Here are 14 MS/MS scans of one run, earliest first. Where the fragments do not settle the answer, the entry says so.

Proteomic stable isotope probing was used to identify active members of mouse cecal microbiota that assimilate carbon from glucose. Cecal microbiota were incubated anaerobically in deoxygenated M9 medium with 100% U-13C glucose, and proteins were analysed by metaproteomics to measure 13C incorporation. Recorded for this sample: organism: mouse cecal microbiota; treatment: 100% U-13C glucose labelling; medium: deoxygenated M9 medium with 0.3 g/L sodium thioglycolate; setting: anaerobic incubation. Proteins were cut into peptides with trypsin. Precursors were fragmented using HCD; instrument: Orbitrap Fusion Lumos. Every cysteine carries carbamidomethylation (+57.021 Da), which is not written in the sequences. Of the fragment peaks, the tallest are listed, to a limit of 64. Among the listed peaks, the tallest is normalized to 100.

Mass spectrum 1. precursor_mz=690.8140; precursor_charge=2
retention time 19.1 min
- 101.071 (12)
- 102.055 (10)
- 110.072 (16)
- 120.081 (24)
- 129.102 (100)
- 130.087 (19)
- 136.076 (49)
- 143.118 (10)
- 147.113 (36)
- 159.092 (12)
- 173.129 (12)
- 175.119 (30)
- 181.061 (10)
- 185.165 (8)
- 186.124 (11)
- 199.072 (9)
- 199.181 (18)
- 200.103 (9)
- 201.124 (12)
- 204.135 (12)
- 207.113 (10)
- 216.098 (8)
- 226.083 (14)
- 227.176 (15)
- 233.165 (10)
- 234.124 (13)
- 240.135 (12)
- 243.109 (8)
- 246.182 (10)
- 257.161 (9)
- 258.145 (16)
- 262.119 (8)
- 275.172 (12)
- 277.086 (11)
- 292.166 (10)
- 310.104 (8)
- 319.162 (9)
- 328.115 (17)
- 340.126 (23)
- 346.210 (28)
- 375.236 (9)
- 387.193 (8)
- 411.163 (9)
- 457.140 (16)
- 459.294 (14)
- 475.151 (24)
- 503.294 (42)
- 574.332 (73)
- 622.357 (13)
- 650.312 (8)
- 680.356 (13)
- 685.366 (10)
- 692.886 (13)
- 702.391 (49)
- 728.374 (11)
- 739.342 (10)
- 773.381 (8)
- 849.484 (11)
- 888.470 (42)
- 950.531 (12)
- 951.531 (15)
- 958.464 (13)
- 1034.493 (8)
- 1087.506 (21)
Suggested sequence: ESEM[Oxidation]WQAGATVR (very strong, 99%)
Precursor error: -0.4 ppm | Neutral mass: 1379.613 Da
Fragment annotation: y1 = 175.12, y3 = 375.24, y5 = 503.29, y6 = 574.33, y7 = 702.39, y8 = 888.47, y2-NH3 = 257.16, y7-NH3 = 685.37, b2-H2O = 199.07, b3-H2O = 328.12, b4-H2O = 475.15, a1 = 102.06, AGA internal = 200.10, imm(Q) = 101.07, imm(W) = 159.09

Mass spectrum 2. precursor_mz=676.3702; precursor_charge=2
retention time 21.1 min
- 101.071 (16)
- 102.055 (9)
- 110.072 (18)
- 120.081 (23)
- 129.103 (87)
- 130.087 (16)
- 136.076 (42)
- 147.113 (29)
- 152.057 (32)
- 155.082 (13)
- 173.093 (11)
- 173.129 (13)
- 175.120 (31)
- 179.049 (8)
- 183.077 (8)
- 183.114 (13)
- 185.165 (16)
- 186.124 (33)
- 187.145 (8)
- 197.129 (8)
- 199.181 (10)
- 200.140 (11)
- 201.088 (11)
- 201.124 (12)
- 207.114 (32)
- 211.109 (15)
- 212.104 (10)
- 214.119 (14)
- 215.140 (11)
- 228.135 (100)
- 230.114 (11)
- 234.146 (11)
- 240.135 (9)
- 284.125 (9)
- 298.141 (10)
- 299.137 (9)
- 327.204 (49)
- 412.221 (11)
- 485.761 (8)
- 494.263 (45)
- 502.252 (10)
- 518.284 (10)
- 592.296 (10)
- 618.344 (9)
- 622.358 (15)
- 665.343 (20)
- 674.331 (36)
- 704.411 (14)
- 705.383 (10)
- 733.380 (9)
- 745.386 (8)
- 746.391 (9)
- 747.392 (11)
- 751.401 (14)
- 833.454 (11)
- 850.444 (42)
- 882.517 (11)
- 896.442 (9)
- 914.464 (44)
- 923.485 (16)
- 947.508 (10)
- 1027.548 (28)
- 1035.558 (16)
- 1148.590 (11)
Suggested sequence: unknown
Neutral mass: 1350.726 Da

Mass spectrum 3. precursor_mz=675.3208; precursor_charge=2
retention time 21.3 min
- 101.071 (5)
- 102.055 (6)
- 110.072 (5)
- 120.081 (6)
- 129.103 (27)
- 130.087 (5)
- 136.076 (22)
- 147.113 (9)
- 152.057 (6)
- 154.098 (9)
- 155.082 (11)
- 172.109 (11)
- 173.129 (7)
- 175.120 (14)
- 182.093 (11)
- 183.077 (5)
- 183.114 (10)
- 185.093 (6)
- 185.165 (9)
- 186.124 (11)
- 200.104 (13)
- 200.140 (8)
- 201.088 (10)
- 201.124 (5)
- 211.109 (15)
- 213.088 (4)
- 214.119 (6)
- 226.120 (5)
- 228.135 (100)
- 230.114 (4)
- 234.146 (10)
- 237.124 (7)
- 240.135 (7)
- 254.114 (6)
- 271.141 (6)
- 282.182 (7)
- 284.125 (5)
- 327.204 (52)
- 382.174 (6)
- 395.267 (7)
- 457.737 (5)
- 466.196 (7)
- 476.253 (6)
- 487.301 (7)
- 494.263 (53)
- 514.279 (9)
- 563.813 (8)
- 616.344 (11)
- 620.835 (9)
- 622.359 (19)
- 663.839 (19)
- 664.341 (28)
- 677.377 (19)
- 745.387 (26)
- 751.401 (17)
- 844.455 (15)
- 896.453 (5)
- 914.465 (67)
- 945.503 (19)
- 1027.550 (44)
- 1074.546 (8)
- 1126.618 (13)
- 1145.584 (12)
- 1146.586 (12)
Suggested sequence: not identified
Neutral mass: 1348.627 Da

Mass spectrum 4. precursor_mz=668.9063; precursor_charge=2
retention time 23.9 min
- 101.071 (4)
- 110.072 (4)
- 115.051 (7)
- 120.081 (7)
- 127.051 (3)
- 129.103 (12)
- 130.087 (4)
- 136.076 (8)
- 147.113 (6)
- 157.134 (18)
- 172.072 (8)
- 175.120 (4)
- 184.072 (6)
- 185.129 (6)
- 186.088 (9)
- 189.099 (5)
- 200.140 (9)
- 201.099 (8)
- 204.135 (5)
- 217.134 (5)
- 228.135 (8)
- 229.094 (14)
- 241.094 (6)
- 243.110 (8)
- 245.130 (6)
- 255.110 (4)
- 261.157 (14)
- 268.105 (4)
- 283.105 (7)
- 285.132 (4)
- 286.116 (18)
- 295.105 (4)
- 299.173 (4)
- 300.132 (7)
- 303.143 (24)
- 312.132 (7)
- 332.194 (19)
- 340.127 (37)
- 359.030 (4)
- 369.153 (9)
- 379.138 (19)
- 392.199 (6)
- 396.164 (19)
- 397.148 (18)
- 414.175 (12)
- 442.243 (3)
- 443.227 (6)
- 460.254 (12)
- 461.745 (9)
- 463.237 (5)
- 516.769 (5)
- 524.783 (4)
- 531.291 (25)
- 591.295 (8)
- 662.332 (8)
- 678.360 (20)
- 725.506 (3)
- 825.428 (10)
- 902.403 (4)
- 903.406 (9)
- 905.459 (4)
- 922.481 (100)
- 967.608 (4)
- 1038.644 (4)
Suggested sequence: NLAAGANPIVLRK (strong, 90%)
Precursor error: -0.5 ppm | Neutral mass: 1335.798 Da
Fragment annotation: y1 = 147.11, y6 = 725.51, y9 = 967.61, y10 = 1038.64, b2 = 228.14, b3 = 299.17, y1-H2O = 129.10, y1-NH3 = 130.09, a2 = 200.14
Probably mixed in: GGGGGQPFFAQAGGK [z=2] - b2 = 115.05, b3 = 172.07, y2 = 204.14, b4 = 229.09, y3 = 261.16, b5 = 286.12, y4 = 332.19, b6 = 414.18, y5 = 460.25, y6 = 531.29, y7 = 678.36, y8 = 825.43, y9 = 922.48

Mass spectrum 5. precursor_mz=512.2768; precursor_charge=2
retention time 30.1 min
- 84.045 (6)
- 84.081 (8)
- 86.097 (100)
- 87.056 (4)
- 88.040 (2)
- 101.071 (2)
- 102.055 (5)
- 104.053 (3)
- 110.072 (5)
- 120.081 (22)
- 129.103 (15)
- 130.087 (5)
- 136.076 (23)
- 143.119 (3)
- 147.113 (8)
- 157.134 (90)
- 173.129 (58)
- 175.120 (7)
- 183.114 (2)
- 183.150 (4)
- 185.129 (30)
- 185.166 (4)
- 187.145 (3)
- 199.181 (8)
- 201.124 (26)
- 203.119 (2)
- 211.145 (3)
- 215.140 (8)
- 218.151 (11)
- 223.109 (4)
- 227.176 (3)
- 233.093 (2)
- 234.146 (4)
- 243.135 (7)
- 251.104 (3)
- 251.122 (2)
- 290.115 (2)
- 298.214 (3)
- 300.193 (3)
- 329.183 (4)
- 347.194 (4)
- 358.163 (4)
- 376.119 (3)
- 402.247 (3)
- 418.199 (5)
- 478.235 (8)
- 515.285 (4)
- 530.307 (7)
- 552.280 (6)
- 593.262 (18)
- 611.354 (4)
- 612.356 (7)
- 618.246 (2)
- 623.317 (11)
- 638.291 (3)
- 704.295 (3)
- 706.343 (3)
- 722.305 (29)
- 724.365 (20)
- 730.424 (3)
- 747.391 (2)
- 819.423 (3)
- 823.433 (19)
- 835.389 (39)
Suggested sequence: SIVTATFER (moderate, 80%)
Neutral mass: 1022.539 Da
Fragment annotation: y1 = 175.12, y4 = 552.28, y5 = 623.32, y6 = 724.37, y7 = 823.43, b2 = 201.12, b3 = 300.19, b2-H2O = 183.11, a2 = 173.13, imm(E-H2O) = 84.05, imm(L/I) = 86.10, imm(E) = 102.06, imm(F) = 120.08

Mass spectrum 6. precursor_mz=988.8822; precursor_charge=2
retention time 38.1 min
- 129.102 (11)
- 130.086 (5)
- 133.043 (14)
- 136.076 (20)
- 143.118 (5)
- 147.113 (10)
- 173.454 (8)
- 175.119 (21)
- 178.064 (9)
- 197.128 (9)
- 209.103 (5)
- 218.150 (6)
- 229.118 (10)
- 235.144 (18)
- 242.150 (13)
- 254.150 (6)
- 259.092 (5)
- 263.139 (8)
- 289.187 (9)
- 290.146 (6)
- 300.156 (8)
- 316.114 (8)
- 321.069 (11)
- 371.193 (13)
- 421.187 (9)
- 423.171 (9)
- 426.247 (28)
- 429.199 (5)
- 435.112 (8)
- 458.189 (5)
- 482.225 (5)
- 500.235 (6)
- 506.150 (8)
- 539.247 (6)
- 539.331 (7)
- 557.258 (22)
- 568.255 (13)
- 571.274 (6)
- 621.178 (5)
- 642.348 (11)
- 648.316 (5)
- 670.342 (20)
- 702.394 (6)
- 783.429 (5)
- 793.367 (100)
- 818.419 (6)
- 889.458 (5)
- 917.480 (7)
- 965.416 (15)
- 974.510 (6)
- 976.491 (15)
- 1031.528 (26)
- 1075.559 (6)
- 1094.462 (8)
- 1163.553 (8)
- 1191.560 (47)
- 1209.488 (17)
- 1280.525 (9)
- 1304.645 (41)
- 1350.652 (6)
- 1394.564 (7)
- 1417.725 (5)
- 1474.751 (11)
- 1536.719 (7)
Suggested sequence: YVCCNADEGDPGAFMDR (very strong, 99%)
Precursor error: -0.0 ppm | Neutral mass: 1975.750 Da
Fragment annotation: y1 = 175.12, y2 = 290.15, y3 = 421.19, y4 = 568.26, y7 = 793.37, y9 = 965.42, y10 = 1094.46, y11 = 1209.49, y12 = 1280.53, y13 = 1394.56, b2 = 263.14, b3 = 423.17, a2 = 235.14, ADE internal = 316.11, CCN internal = 435.11, CCNA internal = 506.15, imm(C(cam)) = 133.04, imm(Y) = 136.08

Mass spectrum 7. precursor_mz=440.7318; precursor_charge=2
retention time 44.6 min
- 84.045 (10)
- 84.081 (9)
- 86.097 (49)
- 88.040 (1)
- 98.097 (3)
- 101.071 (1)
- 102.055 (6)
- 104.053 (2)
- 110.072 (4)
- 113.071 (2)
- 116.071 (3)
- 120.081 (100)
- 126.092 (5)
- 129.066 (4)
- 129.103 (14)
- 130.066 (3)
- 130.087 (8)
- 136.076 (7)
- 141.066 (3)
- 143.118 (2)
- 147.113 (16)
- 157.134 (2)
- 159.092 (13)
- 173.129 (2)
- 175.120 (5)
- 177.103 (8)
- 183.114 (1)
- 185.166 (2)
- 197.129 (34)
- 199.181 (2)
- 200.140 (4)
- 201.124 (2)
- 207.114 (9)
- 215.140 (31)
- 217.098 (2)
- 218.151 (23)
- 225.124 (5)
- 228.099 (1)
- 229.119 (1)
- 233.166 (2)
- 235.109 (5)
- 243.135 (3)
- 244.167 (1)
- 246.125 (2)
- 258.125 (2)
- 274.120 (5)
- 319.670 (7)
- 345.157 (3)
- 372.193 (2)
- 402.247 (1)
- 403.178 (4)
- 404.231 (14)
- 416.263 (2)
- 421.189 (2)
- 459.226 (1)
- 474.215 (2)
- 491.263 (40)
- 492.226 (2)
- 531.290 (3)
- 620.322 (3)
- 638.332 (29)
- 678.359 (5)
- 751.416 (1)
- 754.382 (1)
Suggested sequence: ELFSWAK (strong, 95%)
Precursor error: -0.0 ppm | Neutral mass: 879.449 Da
Fragment annotation: y1 = 147.11, y2 = 218.15, y3 = 404.23, y4 = 491.26, y5 = 638.33, y5(2+) = 319.67, y6 = 751.42, b2 = 243.14, y1-H2O = 129.10, y1-NH3 = 130.09, y2-H2O = 200.14, y2-NH3 = 201.12, y5-H2O = 620.32, b2-H2O = 225.12, b3-H2O = 372.19, b4-H2O = 459.23, a1 = 102.06, a2 = 215.14, FS-CO internal = 207.11, FS-H2O internal = 217.10, FS internal = 235.11, SW-CO internal = 246.13, WA internal = 258.13, SW internal = 274.12, SWA internal = 345.16, FSW-H2O internal = 403.18, FSW internal = 421.19, FSWA internal = 492.23, imm(E-H2O) = 84.05, imm(K-NH3) = 84.08, imm(L/I) = 86.10, imm(F) = 120.08, imm(W) = 159.09

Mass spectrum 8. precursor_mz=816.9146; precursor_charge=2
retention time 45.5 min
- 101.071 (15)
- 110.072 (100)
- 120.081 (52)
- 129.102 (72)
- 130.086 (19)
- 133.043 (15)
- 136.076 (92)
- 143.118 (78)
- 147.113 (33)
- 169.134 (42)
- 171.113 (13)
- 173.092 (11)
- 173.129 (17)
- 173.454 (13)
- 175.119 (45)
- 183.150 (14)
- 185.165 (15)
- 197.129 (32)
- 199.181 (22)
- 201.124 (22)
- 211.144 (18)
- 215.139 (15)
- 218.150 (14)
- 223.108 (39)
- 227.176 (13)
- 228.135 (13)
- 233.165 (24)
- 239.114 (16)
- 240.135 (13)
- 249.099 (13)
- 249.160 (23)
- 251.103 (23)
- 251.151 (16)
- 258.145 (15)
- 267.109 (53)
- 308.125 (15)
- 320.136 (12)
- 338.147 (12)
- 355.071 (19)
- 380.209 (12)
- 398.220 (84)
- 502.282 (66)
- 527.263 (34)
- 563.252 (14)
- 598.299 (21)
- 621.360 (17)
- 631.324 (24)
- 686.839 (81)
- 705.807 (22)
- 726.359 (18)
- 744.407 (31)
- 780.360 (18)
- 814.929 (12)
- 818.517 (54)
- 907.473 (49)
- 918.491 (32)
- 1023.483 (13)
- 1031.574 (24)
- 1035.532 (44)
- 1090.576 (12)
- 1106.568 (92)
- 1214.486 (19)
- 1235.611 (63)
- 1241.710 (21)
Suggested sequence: unknown
Neutral mass: 1631.815 Da

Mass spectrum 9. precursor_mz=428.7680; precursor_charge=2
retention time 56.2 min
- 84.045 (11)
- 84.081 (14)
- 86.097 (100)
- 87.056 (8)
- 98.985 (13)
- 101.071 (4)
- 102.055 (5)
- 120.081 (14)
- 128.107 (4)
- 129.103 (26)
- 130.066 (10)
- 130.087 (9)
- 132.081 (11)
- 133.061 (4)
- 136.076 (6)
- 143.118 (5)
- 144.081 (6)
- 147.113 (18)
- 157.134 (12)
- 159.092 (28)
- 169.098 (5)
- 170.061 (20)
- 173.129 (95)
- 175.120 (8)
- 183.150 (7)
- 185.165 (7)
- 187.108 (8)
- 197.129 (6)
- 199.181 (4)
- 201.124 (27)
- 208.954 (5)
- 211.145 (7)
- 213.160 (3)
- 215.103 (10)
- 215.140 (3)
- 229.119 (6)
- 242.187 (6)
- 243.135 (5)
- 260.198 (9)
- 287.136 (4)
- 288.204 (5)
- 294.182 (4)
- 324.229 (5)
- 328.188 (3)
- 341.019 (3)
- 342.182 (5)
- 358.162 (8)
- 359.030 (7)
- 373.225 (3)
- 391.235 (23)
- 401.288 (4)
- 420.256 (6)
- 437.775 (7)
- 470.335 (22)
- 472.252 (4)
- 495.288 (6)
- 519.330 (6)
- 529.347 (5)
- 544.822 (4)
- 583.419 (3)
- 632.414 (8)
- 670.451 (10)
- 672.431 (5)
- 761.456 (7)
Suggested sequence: WSIPIIK (strong, 85%)
Precursor error: -0.4 ppm | Neutral mass: 855.521 Da
Fragment annotation: y1 = 147.11, y2 = 260.20, y4 = 470.34, y5 = 583.42, y6 = 670.45, y1-H2O = 129.10, y1-NH3 = 130.09, y2-H2O = 242.19, precursor-NH3(2+) = 420.26, IPI internal = 324.23, imm(K-NH3) = 84.08, imm(L/I) = 86.10, imm(W) = 159.09

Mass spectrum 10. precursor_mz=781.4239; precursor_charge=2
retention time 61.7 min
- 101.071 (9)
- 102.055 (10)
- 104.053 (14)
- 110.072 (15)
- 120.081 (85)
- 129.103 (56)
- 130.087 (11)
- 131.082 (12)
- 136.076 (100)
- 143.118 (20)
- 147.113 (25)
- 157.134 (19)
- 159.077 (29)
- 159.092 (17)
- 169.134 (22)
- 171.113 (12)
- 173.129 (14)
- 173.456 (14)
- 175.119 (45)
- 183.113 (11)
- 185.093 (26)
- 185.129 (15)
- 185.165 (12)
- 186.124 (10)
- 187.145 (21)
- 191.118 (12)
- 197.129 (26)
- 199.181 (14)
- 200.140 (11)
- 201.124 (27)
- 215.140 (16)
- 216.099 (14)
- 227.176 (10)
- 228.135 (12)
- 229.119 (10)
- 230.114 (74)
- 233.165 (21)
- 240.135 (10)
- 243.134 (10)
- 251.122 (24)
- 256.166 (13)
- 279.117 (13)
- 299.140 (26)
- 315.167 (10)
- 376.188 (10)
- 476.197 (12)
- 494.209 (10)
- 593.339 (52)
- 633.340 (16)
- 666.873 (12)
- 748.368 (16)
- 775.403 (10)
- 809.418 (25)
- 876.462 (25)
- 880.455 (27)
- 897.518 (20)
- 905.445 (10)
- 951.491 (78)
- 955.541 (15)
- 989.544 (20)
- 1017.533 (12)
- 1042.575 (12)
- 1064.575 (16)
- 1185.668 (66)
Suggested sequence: SAAFPVIKDLMVDR (very strong, 99%)
Precursor error: -0.1 ppm | Neutral mass: 1560.833 Da
Fragment annotation: y1 = 175.12, y5 = 633.34, y6 = 748.37, y7 = 876.46, y8 = 989.54, y10 = 1185.67, y10(2+) = 593.34, y11(2+) = 666.87, b2 = 159.08, b3 = 230.11, a2 = 131.08, imm(M) = 104.05, imm(F) = 120.08

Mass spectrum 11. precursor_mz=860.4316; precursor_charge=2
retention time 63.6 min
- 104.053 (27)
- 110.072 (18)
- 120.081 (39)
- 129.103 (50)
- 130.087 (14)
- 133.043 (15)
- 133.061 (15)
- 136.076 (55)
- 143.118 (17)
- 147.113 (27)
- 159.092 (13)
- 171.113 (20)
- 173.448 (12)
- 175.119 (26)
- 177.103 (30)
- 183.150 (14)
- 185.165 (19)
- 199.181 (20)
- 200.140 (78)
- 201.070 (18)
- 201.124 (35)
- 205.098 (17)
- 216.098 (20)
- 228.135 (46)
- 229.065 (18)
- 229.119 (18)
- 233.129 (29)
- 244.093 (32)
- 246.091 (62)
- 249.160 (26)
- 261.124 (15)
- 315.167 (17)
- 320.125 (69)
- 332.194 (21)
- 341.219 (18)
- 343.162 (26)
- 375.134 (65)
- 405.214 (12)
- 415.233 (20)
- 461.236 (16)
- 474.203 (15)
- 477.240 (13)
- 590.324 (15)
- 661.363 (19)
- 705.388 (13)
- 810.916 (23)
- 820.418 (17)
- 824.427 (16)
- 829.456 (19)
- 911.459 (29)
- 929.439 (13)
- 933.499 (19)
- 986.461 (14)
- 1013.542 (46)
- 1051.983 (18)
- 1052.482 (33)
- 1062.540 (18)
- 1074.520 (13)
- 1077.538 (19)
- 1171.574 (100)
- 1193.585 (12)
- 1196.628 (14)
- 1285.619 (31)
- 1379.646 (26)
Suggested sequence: no peptide assigned
Neutral mass: 1718.849 Da
Part of the spectrum fits: GFDINPYSYALNTSR [z=2] - y1 = 175.12, b2 = 205.10, b3 = 320.13, y4 = 477.24, y5 = 590.32, y6 = 661.36, y7 = 824.43, y8 = 911.46, y9 = 1074.52, y10 = 1171.57, y11 = 1285.62

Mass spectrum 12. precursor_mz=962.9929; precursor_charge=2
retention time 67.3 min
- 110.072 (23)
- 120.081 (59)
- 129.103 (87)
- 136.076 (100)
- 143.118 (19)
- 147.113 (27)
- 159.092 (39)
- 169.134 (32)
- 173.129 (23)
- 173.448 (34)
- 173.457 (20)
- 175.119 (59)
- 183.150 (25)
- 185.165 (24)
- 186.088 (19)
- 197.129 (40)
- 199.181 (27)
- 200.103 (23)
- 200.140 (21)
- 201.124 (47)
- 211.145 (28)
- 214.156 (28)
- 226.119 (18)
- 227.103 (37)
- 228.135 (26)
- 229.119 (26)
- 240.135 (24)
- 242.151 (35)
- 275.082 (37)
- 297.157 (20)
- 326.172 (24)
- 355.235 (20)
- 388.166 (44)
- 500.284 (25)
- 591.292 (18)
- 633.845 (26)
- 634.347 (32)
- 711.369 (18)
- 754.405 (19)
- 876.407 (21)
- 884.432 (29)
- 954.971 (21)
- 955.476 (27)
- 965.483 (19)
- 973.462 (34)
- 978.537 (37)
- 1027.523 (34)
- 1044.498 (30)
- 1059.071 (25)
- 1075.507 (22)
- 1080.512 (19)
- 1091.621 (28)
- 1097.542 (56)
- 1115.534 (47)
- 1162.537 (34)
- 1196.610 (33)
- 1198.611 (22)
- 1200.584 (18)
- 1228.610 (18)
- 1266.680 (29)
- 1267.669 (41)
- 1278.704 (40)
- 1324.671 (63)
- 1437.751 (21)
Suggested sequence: GTVTELGAVNVMTGVYTGR (strong, 90%)
Precursor error: -0.6 ppm | Neutral mass: 1923.971 Da
Fragment annotation: y1 = 175.12, y8 = 884.43, y10 = 1097.54, y11 = 1196.61, y13 = 1324.67, y14 = 1437.75, y9-H2O = 965.48, y10-NH3 = 1080.51, b3-H2O = 240.14, b8-H2O = 711.37, GAV internal = 228.14, LGA internal = 242.15, imm(Y) = 136.08

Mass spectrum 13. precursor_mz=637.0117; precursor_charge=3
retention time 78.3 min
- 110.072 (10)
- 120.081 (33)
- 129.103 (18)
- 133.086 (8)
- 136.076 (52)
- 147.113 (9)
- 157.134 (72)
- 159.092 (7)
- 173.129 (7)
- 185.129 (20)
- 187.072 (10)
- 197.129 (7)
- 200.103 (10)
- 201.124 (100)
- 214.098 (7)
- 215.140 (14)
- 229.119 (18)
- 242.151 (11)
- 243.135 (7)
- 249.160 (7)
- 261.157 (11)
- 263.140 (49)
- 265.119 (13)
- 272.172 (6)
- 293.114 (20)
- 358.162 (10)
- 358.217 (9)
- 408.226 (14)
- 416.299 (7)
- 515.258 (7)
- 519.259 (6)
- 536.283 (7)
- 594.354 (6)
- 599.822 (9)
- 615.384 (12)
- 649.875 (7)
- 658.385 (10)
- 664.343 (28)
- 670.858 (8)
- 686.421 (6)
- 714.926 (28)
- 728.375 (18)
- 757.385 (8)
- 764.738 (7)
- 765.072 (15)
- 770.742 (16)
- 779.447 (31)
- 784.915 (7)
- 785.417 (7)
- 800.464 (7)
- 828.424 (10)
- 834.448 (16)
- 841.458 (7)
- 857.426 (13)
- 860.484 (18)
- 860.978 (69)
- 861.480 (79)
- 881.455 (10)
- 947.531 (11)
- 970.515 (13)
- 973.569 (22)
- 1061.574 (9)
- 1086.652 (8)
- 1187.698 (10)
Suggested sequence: AQLPCLLTALAELNEPR (strong, 90%)
Precursor error: -0.3 ppm | Neutral mass: 1908.013 Da
Fragment annotation: y2 = 272.17, y4 = 515.26, y6 = 757.39, y7 = 828.42, b2 = 200.10

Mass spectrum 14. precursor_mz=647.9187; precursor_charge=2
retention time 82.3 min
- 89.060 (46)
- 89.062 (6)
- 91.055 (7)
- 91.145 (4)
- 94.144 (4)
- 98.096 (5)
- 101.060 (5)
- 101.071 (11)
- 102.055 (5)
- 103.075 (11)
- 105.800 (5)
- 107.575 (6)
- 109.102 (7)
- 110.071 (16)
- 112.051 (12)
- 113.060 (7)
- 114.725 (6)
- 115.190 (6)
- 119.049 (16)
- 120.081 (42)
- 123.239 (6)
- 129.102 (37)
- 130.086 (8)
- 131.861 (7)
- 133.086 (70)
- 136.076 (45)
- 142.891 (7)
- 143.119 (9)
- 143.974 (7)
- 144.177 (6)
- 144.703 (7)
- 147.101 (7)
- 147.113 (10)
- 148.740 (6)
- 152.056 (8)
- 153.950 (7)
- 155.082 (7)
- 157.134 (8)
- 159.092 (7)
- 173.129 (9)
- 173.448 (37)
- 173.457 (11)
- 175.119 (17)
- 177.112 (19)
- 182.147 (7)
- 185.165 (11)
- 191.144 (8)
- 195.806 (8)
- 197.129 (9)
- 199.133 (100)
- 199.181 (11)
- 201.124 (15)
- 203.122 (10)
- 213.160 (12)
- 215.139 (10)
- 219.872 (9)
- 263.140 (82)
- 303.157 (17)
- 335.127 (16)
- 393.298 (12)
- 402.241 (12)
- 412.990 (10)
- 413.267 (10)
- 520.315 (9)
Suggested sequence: not identified
Neutral mass: 1293.823 Da